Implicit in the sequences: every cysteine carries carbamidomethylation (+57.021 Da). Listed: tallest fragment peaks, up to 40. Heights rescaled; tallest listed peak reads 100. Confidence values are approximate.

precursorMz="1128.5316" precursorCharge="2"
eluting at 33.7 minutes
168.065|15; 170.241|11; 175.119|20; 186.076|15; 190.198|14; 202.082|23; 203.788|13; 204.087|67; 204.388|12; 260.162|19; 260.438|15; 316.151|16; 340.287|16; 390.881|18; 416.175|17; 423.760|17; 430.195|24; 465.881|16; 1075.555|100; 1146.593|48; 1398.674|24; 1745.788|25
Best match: NSDIVEMASYAPLFVNTNDR
Confidence: probable
Could also be: n/a
Mods: none | Explained intensity: 42% | Cleavages seen: 5 of 19 | Observed mass: 2255.049 Da | Order not fixed by the main ion series: N1-S2, D3-I4, V5-Y10, P12-D19
Annotated peaks:
175.12 y1
202.08 b2
316.15 internal SDI
430.20 b4
1075.56 y9
1146.59 y10

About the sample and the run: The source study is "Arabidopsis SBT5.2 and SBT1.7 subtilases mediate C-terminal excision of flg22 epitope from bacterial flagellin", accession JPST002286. Recorded for this sample: organism: Arabidopsis thaliana; strain: Columbia; material: native 2D gel piece of submerged culture medium; genotype: wild type; medium: B5 liquid medium with 1% sucrose; extract: in-gel Lys-C/trypsin digest. The protein sample was treated with trypsin for digestion. Setup: Q Exactive, HCD.